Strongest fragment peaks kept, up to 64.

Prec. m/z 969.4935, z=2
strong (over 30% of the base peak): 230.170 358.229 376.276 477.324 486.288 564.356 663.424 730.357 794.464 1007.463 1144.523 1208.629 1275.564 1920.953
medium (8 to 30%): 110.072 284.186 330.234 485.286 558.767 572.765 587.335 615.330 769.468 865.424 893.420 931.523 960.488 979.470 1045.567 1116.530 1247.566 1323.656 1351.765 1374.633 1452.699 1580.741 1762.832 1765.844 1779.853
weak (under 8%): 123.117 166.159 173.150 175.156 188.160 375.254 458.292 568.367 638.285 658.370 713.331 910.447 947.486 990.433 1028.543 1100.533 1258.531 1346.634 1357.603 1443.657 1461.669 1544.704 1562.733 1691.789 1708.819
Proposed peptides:
* (+229.16)-QQEDYNHMVSTK(+229.16) [0.99]
Formula: C77[13C]8H134N20[15N]2O27S
Precursor error: +0.3 ppm
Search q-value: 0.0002
Order not shown by the fragments: none
What each peak is: 376.276 [y1], 477.324 [y2], 564.356 [y3], 663.424 [y4], 794.464 [y5], 931.523 [y6], 1045.567 [y7], 1208.629 [y8], 1323.656 [y9], 1452.699 [y10], 358.229 [b1], 486.288 [b2], 615.330 [b3], 730.357 [b4], 893.420 [b5], 1007.463 [b6], 1144.523 [b7], 572.765 [b7++], 1275.564 [b8], 638.285 [b8++], 1374.633 [b9], 1461.669 [b10], 1028.543 [y7-NH3], 713.331 [b4-NH3], 990.433 [b6-NH3], 1258.531 [b8-NH3], 1357.603 [b9-NH3], 1443.657 [b10-H2O], 1544.704 [b11-H2O], 330.234 [a1], 458.292 [a2], 587.335 [a3], 865.424 [a5], 979.470 [a6], 1116.530 [a7], 1247.566 [a8], 1346.634 [a9], 960.488 [precursor-H2O++], 110.072 [imm(H)], 230.170 [cleaved tag]

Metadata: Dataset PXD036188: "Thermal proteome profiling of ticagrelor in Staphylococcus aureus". Organism: Staphylococcus aureus. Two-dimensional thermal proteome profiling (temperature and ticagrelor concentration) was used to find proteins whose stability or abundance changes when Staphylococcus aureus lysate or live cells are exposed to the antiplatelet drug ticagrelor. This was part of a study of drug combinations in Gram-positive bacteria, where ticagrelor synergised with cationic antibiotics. Recorded for this sample: tmt mix: ticagrelor doses and temperatures (2D thermal proteome profiling). Proteolytic enzyme: trypsin. The spectra were recorded on Q Exactive.